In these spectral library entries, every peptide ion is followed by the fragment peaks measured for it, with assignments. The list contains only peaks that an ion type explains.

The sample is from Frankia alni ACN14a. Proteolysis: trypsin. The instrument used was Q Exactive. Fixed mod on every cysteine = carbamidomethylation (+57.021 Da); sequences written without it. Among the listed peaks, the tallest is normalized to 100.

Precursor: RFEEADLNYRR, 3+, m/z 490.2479
102.055 : 4 "immonium E", 112.087 : 9 "immonium R-NH3", 120.081 : 9 "immonium F", 136.076 : 18 "immonium Y",
157.108 : 5 "y1-H2O", 158.092 : 5 "y1-NH3", 175.119 : 42 "y1", 352.695 : 4 "y5-NH3^2",
361.209 : 100 "y5^2", 433.217 : 5 "b3", 454.244 : 7 "y7^2", 477.260 : 8 "y3-NH3",
484.574 : 22 "parent-NH3^3", 562.262 : 12 "b4", 583.280 : 6 "y9^2", 591.301 : 14 "y4-NH3",
608.337 : 5 "y4", 633.297 : 7 "b5", 647.810 : 4 "b10^2", 648.308 : 6 "y10-NH3^2",
656.819 : 19 "y10^2", 704.377 : 4 "y5-NH3", 731.302 : 11 "b6-NH3", 748.326 : 53 "b6"
P(correct): 99%

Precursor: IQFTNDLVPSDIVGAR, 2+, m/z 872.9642
120.081 : 5 "immonium F", 175.119 : 8 "y1", 225.123 : 6 "b2-NH3", 242.150 : 29 "b2",
249.123 : 3 "int(FT)", 303.178 : 4 "y3", 331.124 : 3 "int(TND)", 343.161 : 4 "int(NDL)",
389.219 : 5 "b3", 402.246 : 3 "y4", 444.209 : 3 "int(TNDL)", 478.193 : 6 "int(FTND)",
515.332 : 13 "y5", 702.310 : 6 "b6-NH3", 717.390 : 2 "y7", 719.336 : 3 "b6",
797.414 : 3 "y8-NH3", 814.442 : 100 "y8", 913.507 : 28 "y9", 1026.596 : 15 "y10",
1141.623 : 9 "y11", 1255.666 : 11 "y12", 1356.714 : 12 "y13", 1503.784 : 15 "y14"
P(correct): 99%

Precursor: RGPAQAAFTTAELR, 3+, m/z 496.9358
120.081 : 100 "immonium F", 145.097 : 27 "int(TA-CO)", 173.093 : 19 "int(TA)", 175.120 : 36 "y1",
255.643 : 29 "b5^2", 288.203 : 30 "y2", 291.161 : 21 "b6^2", 382.220 : 23 "b4",
417.247 : 11 "y3", 510.279 : 51 "b5", 545.286 : 8 "y10-H2O^2", 553.321 : 19 "a6",
581.317 : 65 "b6", 589.334 : 54 "y5", 624.359 : 23 "a7", 652.352 : 61 "b7",
690.379 : 52 "y6", 771.425 : 12 "a8", 799.423 : 14 "b8", 837.447 : 47 "y7",
908.481 : 12 "y8"
P(correct): 99%

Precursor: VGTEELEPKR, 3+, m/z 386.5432
84.045 : 42 "immonium E-H2O", 84.081 : 20 "immonium K-NH3", 86.097 : 66 "immonium L/I", 102.055 : 38 "immonium E",
112.088 : 11 "immonium R-NH3", 129.103 : 26 "a2", 131.082 : 16 "int(GT-CO)", 141.066 : 22 "int(GT-H2O)",
157.097 : 19 "b2", 158.092 : 8 "y1-NH3", 159.077 : 21 "int(GT)", 175.119 : 100 "y1",
200.637 : 14 "y3^2", 203.103 : 14 "int(TE-CO)", 213.086 : 13 "int(TE-H2O)", 215.140 : 8 "int(EL-CO)",
231.098 : 21 "int(TE)", 241.082 : 11 "int(EE-H2O)", 243.135 : 8 "int(EL)", 259.093 : 11 "int(EE)",
377.218 : 9 "y6-H2O^2", 400.268 : 76 "y3", 441.737 : 21 "y7-H2O^2", 450.742 : 13 "y7^2",
520.772 : 32 "y9-H2O^2", 529.311 : 43 "y4", 529.777 : 31 "y9^2", 642.394 : 44 "y5",
771.437 : 38 "y6", 900.478 : 21 "y7"
P(correct): 99%

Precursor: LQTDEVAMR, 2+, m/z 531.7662
84.045 : 2 "immonium E-H2O", 86.097 : 92 "immonium L/I", 101.072 : 9 "immonium Q", 102.055 : 2 "immonium E",
112.087 : 9 "immonium R-NH3", 157.108 : 2 "y1-H2O", 158.093 : 3 "y1-NH3", 175.119 : 46 "y1",
214.155 : 3 "a2", 225.123 : 23 "b2-NH3", 242.150 : 35 "b2", 245.077 : 2 "int(DE)",
306.160 : 6 "y2", 343.197 : 2 "b3", 346.125 : 4 "int(TDE)", 360.171 : 3 "y3-NH3",
377.197 : 19 "y3", 466.219 : 16 "y8-H2O^2", 476.266 : 17 "y4", 605.307 : 27 "y5",
720.334 : 20 "y6", 803.374 : 2 "y7-H2O", 821.383 : 100 "y7", 931.432 : 4 "y8-H2O",
932.417 : 16 "y8-NH3", 949.446 : 5 "y8"
P(correct): 99%

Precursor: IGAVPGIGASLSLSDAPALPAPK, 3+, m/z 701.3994
147.113 : 6 "y1", 155.082 : 7 "int(PG)", 169.097 : 17 "int(AP)", 171.113 : 35 "b2",
173.129 : 12 "int(SL-CO)", 183.113 : 7 "int(SL-H2O)", 197.128 : 11 "int(VP)", 201.123 : 14 "int(SL)",
226.155 : 9 "y2-H2O", 228.134 : 10 "int(GAV)", 242.150 : 84 "b3", 244.166 : 57 "y2",
268.167 : 9 "int(AVP)", 282.181 : 13 "int(PAL)", 313.224 : 41 "a4", 341.219 : 27 "b4",
347.218 : 35 "y7^2", 396.225 : 15 "int(PGIGA)", 412.256 : 89 "y4", 450.274 : 15 "int(PALPA)",
483.255 : 9 "int(PGIGAS)", 525.345 : 13 "y5", 596.376 : 13 "y6", 608.378 : 12 "b7",
693.430 : 100 "y7", 736.437 : 8 "b9", 764.475 : 25 "y8", 805.459 : 8 "b10-H2O",
823.471 : 8 "b10", 879.496 : 26 "y9", 966.527 : 40 "y10", 1005.575 : 17 "b12-H2O",
1023.582 : 13 "b12", 1079.612 : 8 "y11", 1166.644 : 11 "y12"
P(correct): 99%